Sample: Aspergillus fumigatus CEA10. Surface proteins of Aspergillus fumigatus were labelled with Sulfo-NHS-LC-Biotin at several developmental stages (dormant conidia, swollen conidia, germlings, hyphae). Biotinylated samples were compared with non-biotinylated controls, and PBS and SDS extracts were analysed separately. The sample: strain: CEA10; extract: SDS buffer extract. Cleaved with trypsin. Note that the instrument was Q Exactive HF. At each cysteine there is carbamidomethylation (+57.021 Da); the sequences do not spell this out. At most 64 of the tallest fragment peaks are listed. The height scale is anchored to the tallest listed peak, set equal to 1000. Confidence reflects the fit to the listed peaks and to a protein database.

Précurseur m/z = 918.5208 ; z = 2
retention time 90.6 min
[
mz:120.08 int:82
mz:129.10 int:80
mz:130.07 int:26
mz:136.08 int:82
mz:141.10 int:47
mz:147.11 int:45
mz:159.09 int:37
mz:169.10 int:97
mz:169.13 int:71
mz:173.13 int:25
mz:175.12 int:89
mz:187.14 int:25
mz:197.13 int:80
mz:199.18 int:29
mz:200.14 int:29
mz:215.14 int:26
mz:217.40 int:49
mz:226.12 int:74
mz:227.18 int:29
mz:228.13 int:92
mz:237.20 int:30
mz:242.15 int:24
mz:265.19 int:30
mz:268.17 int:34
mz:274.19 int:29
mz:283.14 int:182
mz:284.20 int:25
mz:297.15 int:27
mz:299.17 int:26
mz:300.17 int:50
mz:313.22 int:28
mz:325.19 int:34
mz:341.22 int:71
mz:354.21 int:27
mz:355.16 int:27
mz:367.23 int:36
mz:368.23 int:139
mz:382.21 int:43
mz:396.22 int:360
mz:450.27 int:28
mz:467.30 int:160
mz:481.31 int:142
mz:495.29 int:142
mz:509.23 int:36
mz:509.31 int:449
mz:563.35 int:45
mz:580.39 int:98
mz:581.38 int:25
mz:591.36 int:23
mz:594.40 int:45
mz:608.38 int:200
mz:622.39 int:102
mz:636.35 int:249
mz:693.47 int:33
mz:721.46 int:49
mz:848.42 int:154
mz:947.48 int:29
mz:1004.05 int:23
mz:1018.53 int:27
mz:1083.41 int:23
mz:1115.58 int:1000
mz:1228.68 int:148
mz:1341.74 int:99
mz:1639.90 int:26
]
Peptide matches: {"VPAGGLLIPAVPDAAATFR": "99%"}
Modifications: none
Molecular formula: C85H138N22O23
Mass error: -1.9 ppm
Cleavages seen: 12 of 18
Taxon: Aspergillus fumigatus
Measured neutral mass: 1835.027 Da
Residues the ladder does not order: V1-P2, P12-D13, A14-F18
Assignments:
m/z 120.08: immonium F
m/z 141.10: internal PA-CO
m/z 169.10: internal PA
m/z 169.13: a_2
m/z 175.12: y_1
m/z 197.13: b_2
m/z 199.18: internal LL-CO
m/z 226.12: internal PAG
m/z 227.18: internal LL
m/z 228.13: internal GGL
m/z 268.17: b_3
m/z 283.14: internal PAGG
m/z 284.20: internal GLL
m/z 299.17: internal AGGL
m/z 325.19: b_4
m/z 341.22: internal GGLL
m/z 354.21: a_5
m/z 355.16: internal PDAA
m/z 382.21: b_5
m/z 396.22: internal PAGGL
m/z 467.30: a_6
m/z 495.29: b_6
m/z 509.31: internal PAGGLL
m/z 608.38: b_7
m/z 636.35: y_6
m/z 721.46: b_8
m/z 848.42: y_8
m/z 947.48: y_9
m/z 1018.53: y_10
m/z 1115.58: y_11
m/z 1228.68: y_12
m/z 1341.74: y_13
m/z 1639.90: y_17